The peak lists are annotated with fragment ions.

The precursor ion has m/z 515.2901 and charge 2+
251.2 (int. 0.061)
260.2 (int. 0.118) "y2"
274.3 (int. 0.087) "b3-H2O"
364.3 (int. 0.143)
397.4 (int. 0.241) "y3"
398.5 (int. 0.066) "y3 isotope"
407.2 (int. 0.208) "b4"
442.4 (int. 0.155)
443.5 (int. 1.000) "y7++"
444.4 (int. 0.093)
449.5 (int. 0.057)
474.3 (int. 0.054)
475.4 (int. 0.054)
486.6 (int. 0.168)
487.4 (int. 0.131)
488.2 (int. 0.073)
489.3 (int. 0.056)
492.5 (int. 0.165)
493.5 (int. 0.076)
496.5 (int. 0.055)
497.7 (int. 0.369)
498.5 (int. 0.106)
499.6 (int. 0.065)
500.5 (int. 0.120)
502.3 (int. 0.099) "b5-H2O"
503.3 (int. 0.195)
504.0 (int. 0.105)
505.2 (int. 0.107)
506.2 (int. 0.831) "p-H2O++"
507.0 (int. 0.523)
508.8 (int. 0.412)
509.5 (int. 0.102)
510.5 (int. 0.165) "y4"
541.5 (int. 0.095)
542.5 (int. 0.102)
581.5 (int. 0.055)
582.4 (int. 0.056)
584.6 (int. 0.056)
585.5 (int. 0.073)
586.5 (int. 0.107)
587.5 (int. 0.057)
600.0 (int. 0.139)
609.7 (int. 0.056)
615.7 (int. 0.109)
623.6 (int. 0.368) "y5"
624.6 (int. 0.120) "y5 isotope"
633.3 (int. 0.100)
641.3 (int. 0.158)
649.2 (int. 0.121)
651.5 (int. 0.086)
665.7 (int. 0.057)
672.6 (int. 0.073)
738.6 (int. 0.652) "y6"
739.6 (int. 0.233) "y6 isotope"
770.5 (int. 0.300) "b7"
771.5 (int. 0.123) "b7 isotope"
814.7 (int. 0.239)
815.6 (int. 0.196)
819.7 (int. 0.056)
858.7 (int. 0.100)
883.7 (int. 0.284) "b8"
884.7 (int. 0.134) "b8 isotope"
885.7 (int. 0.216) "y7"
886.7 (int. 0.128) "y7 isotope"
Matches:
- GSFDIIHIK [0.99]
Mods: none
Chemical formula: C48H76N12O13
Calculated monoisotopic mass: 1028.5655 Da
Explained intensity: 49%

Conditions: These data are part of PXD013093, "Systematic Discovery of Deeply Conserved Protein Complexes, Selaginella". The sample originates from Selaginella moellendorffii. Digest: trypsin. What were the spectra measured on? Orbitrap Fusion Lumos. Fragment masses are of low resolution, good to about 0.5 m/z.